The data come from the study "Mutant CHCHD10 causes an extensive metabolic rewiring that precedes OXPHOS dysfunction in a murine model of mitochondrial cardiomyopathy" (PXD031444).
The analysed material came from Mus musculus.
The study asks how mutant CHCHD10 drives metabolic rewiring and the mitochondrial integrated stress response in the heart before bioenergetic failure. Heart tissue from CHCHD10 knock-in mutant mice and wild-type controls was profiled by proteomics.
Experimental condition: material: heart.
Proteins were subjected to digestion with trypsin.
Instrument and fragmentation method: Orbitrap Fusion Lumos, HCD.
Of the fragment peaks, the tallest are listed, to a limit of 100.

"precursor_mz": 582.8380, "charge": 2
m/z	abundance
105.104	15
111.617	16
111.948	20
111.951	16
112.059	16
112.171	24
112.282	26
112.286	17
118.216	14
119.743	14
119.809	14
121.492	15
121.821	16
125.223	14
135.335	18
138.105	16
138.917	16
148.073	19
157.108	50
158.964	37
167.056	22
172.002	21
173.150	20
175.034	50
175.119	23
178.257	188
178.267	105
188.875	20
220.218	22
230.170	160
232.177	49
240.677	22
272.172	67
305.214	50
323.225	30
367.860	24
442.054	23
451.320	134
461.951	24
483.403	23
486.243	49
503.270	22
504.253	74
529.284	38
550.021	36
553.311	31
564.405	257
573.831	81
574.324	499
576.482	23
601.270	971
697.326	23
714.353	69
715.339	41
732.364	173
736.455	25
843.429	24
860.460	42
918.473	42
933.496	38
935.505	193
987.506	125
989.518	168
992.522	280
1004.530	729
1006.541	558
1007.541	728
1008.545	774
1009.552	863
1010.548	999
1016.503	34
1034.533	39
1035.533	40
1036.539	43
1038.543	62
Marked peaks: 451.320 y1; 564.405 y2; 736.455 y4; 486.243 b5; 601.270 b6; 714.353 b7; 697.326 b7-17; 573.831 prec-18^2; 574.324 prec-17^2; 305.214 intact tag
Assignment: RGSQGDIK(tmtpro), 98%
Molecular formula: C42[13C]7H86N14[15N]2O16 | Error: +2.7 ppm | Protein match: PDZ and LIM domain protein 5 (Pdlim5, Q8CI51) | Position in protein: 226-233 | Measured neutral mass: 1163.661 Da